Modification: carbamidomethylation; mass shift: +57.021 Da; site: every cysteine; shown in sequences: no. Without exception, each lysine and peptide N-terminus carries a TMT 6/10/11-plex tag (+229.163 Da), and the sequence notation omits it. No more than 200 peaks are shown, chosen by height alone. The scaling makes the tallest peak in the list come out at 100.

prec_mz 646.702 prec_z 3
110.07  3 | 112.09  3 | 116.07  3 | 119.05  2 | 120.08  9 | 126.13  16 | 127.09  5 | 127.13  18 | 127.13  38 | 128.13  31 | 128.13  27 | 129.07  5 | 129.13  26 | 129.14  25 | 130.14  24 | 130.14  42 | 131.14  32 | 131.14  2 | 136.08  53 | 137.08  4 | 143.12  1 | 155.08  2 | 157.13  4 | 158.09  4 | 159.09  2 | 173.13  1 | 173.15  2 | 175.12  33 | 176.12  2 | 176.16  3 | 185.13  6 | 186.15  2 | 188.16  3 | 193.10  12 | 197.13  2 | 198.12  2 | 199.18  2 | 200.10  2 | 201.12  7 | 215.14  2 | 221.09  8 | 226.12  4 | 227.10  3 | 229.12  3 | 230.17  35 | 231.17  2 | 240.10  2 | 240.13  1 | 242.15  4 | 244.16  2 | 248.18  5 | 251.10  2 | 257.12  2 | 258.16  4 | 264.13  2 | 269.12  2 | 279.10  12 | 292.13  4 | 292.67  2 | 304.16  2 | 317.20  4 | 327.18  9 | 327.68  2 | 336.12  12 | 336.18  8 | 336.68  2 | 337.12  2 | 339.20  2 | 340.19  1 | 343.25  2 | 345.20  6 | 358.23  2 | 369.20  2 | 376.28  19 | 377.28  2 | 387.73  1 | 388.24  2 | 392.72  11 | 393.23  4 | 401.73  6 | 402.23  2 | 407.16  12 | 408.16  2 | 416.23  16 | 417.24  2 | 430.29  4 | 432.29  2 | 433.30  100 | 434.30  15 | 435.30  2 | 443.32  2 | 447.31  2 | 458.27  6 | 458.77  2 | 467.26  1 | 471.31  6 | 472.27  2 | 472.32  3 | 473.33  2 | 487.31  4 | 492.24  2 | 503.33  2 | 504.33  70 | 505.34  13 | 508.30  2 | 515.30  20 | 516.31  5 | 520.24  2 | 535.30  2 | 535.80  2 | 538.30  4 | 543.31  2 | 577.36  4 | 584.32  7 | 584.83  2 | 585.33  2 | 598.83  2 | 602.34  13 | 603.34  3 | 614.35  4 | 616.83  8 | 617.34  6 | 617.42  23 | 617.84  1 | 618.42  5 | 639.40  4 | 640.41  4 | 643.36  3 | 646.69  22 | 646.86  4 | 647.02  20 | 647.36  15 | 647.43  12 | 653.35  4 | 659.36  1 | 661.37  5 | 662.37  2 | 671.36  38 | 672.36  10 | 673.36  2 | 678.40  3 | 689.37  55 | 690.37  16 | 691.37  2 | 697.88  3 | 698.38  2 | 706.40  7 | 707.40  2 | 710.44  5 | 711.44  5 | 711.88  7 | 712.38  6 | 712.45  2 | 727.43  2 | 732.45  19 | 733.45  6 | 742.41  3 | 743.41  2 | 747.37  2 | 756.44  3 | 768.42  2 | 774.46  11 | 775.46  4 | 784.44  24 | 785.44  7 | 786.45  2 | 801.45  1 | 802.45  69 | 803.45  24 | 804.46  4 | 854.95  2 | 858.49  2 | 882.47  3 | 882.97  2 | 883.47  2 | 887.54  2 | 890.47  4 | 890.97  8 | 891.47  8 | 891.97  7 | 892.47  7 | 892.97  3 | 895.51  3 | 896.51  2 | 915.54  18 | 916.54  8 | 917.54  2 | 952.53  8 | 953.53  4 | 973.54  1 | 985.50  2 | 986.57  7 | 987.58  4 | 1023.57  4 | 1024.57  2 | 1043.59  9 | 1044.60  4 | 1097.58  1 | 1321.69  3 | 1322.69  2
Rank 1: DAVSSLIAGYDLAGK
Match probability: 0.99
Runners-up: none in contention
Modified residues: only the fixed ones; Formula: C81[13C]8H146N18[15N]2O27; Matched intensity: 72%; Cleavages seen: 14 of 14; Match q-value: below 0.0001; Protein: Allophycocyanin, beta subunit (apcF, O50209)
Peak identities: 376.28 (y1+ +K), 433.30 (y2+ +G), 504.33 (y3+ +A), 617.42 (y4+ +L), 732.45 (y5+ +D), 895.51 (y6+ +Y), 952.53 (y7+ +G), 1023.57 (y8+ +A), 345.20 (b1+ +D), 416.23 (b2+ +A), 515.30 (b3+ +V), 602.34 (b4+ +S), 689.37 (b5+ +S), 802.45 (b6+ +L), 915.54 (b7+ +I), 986.57 (b8+ +A), 1043.59 (b9+ +G), 1321.69 (b11+ +YD), 244.16 (y3-NH3++), 584.32 (b4-H2O+), 671.36 (b5-H2O+), 784.44 (b6-H2O+), 317.20 (a1+), 388.24 (a2+), 487.31 (a3+), 661.37 (a5+), 774.46 (a6+), 887.54 (a7+), 129.07 (AG internal), 157.13 (IA-CO internal), 173.13 (SL-CO internal), 185.13 (IA internal), 193.10 (GY-CO internal), 201.12 (SL internal), 221.09 (GY internal), 229.12 (DL internal), 242.15 (IAG internal), 251.10 (YD-CO internal), 279.10 (YD internal), 292.13 (AGY internal), 336.12 (GYD internal), 407.16 (AGYD internal), 136.08 (Y immonium), 230.17 (whole tag), 126.13 (reporter ion), 127.13 (reporter ion), 127.13 (reporter ion), 128.13 (reporter ion), 128.13 (reporter ion), 129.13 (reporter ion), 129.14 (reporter ion), 130.14 (reporter ion), 130.14 (reporter ion), 131.14 (reporter ion), 131.14 (reporter ion), 137.08 (Y immonium isotope), 231.17 (whole tag isotope), 337.12 (GYD internal isotope), 377.28 (y1+ isotope), 408.16 (AGYD internal isotope), 417.24 (b2+ isotope), 434.30 (y2+ isotope), 435.30 (y2+ 2nd isotope), 505.34 (y3+ isotope), 585.33 (b4-H2O+ isotope), 603.34 (b4+ isotope), 618.42 (y4+ isotope), 662.37 (a5+ isotope), 672.36 (b5-H2O+ isotope), 673.36 (b5-H2O+ 2nd isotope), 690.37 (b5+ isotope), 691.37 (b5+ 2nd isotope), 733.45 (y5+ isotope), 775.46 (a6+ isotope), 785.44 (b6-H2O+ isotope), 803.45 (b6+ isotope), 804.46 (b6+ 2nd isotope), 896.51 (y6+ isotope), 916.54 (b7+ isotope), 917.54 (b7+ 2nd isotope), 953.53 (y7+ isotope), 987.58 (b8+ isotope), 1024.57 (y8+ isotope), 1044.60 (b9+ isotope), 1322.69 (b11+ isotope)
Probably co-isolated: AGLPAAIQQAQQILER (3+, m/z 646.04): 175.12 (y1+), 304.16 (y2+), 358.23 (b2+), 471.31 (b3+), 639.40 (b5+), 710.44 (b6+), 786.45 (y6+)

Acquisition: Material from Synechococcus elongatus PCC 7942 = FACHB-805 was analysed. Protein pellets digested with trypsin in ammonium bicarbonate/trifluoroethanol after TCEP/iodoacetamide; C18 StageTip cleanup; TMT labelling, pooled, SepPak cleanup; nanoLC C18 125 min gradient; Q Exactive HF-X, top-10 HCD. Experimental condition: strain: PCC 7942. Cleaved with trypsin.